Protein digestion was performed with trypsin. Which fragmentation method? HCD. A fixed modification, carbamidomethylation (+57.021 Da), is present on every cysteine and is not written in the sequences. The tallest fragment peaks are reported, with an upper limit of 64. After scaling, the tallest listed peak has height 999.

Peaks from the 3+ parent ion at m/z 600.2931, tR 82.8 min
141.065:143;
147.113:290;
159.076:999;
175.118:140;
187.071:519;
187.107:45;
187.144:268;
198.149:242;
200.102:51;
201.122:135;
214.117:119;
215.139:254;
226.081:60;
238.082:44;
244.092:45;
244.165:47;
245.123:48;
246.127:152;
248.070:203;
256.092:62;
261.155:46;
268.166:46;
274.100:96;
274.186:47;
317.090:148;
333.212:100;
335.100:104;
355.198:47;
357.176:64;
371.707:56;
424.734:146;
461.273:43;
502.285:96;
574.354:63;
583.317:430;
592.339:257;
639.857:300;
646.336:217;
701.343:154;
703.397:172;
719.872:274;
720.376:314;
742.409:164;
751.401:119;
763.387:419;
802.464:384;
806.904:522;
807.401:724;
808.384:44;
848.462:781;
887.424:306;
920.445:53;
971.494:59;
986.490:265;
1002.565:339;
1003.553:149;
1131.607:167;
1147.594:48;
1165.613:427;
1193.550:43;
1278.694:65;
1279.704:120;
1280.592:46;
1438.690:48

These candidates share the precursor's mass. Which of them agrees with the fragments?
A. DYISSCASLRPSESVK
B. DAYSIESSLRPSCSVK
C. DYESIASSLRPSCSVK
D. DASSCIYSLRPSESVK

Candidate D, DASSCIYSLRPSESVK. Counting the matched b and y ions gives 4 for A, 4 for B, 2 for C and 13 for D.

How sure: 99%
Ions assigned: 147.113 [y1] | 159.076 [a2] | 187.071 [b2] | 187.107 [internal-SV] | 201.122 [internal-SL] | 248.070 [internal-SC] | 256.092 [b3-18] | 274.100 [b3] | 317.090 [internal-SSC-18] | 333.212 [y3] | 335.100 [internal-SSC] | 583.317 [y10(2+)] | 639.857 [y11(2+)] | 646.336 [y6] | 719.872 [y12(2+)] | 720.376 [y12(2+) M+1] | 763.387 [y13(2+)] | 806.904 [y14(2+)] | 807.401 [y14(2+) M+1] | 1002.565 [y9] | 1147.594 [y10-18] | 1165.613 [y10] | 1278.694 [y11]